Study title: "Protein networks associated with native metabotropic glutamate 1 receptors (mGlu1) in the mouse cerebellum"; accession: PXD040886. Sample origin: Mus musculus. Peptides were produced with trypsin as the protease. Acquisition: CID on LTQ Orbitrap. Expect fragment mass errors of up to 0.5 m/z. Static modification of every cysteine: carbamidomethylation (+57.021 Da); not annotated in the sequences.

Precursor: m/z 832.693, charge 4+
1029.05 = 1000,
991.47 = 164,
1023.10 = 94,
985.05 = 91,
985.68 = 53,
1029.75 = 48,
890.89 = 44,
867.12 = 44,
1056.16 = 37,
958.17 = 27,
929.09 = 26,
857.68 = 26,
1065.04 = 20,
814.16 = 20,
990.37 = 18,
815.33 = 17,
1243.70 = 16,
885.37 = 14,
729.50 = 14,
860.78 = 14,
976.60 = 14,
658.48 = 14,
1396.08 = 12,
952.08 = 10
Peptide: RGPPVATT[+79.9663]PPLPPHLSAEETPLFLADSVIPK (prob. 0.40) or RGPPVATTPPLPPHLS[+79.9663]AEETPLFLADSVIPK (prob. 0.20) or RGPPVAT[+79.9663]TPPLPPHLSAEETPLFLADSVIPK (prob. 0.10) or RGPPVATTPPLPPHLSAEET[+79.9663]PLFLADSVIPK (prob. 0.05)
The doubt is over which residue is modified.
Marked peaks for the first candidate: {"b29+++ or b30-H3PO4+++": 1029.05, "b28+++": 991.47, "b29-H2O+++": 1023.10, "b25+++": 890.89, "b20-H2O++": 1056.16, "y7+": 729.50, "y6+": 658.48}